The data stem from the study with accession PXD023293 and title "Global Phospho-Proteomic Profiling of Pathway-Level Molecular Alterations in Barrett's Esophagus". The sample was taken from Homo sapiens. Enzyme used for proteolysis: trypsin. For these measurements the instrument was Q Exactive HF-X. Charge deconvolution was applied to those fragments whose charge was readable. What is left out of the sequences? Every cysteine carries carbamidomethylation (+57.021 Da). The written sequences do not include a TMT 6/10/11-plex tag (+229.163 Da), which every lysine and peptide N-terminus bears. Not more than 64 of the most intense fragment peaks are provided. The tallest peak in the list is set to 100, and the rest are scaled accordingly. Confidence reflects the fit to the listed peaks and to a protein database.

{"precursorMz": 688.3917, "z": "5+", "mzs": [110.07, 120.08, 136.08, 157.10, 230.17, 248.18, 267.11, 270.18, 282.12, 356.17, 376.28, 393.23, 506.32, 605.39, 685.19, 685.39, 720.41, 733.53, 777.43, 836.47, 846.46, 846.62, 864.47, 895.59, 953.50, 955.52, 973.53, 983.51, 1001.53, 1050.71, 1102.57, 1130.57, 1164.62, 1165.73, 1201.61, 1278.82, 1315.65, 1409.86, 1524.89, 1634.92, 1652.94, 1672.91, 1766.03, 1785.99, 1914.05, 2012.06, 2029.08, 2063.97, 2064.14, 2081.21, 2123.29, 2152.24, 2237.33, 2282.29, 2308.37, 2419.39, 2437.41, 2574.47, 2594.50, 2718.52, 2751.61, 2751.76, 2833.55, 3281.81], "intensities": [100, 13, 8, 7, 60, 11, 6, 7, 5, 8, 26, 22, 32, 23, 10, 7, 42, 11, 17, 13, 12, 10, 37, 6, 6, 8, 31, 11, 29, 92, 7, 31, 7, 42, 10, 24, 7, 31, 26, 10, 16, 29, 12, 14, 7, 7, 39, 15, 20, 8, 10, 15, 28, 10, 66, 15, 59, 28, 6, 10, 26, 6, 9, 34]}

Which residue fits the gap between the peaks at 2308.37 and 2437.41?
The gap amounts to 129.04; the matching residue is glutamate (E) at residue mass 129.04.

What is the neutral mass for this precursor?
That works out to 3436.922 Da: (m/z − 1.00728) × 5.

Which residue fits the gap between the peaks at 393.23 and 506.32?
Gap 113.09: leucine or isoleucine (L/I), residue mass 113.08.

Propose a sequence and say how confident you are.
YIVN(deam)GSHEANKLQDMLDGFIKK (99%)

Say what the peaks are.
* 110.07 = imm(H)
* 1050.71 = y5
* 2308.37 = y14
* 230.17 = whole tag
* 2437.41 = y15
* 1165.73 = y6
* 720.41 = b4
* 2029.08 = b14
* 864.47 = b6
* 506.32 = b2
* 1130.57 = b8
* 1409.86 = y8
* 973.53 = a7
* 1001.53 = b7
* 1672.91 = b11
* 2237.33 = y13
* 2574.47 = y16
* 1524.89 = y9
* 376.28 = y1
* 1278.82 = y7
* 605.39 = b3
* 393.23 = b1
* 777.43 = b5
* 1652.94 = y10
* 2419.39 = y15-H2O
* 1785.99 = b12
* 120.08 = imm(F)
* 836.47 = a6
* 846.46 = b6-H2O
* 1766.03 = y11
* 733.53 = y2
* 983.51 = b7-H2O
* 846.62 = y3
* 2123.29 = y12
* 1201.61 = b9
* 2718.52 = y18
* 2833.55 = y19
* 136.08 = imm(Y)
* 1914.05 = b13
* 1102.57 = a8
* 2012.06 = b14-NH3
* 1315.65 = b10
* 267.11 = internal HE
* 282.12 = internal GSH

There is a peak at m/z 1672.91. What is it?
That's b11 at m/z 1672.91, in other words the first 11 residues (YIVNGSHEANK), charge 1+.

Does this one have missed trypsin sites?
2, namely after K11 and K21.

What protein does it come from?
Eukaryotic translation initiation factor 5 (EIF5, P55010), residues 74 to 95.

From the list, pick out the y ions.
y1, y2, y3, y5, y6, y7, y8, y9, y10, y11, y12, y13, y14, y15, y16, y18 and y19.